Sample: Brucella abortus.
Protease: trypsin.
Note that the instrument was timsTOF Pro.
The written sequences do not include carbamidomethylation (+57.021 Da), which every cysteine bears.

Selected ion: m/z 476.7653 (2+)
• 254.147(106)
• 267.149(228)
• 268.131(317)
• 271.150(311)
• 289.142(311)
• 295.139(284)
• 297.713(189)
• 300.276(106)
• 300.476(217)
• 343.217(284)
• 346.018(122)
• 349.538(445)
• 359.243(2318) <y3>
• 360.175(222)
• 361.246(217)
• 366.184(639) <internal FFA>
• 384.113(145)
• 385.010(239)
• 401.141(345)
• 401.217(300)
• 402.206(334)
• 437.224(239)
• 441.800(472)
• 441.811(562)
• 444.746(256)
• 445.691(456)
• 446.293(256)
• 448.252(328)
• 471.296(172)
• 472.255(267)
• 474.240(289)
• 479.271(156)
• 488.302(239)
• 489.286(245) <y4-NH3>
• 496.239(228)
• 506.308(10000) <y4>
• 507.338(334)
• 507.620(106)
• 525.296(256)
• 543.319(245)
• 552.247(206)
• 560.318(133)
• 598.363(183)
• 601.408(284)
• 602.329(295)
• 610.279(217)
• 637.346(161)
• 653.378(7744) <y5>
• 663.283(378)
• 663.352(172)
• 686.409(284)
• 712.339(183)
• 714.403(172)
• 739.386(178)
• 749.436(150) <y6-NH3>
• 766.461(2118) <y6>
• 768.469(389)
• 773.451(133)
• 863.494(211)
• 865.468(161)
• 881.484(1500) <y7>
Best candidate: ADLFFALR
Estimated probability: 0.99
Not ruled out: n/a
Chemical formula: C46H69N11O11
Bonds covered: 5 of 7
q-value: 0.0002
Protein match: Dihydrodipicolinate synthase family protein (BruAb2_0940, F8WJU9)
Location: 147-154
Species: Brucella abortus
Observed mass: 951.516 Da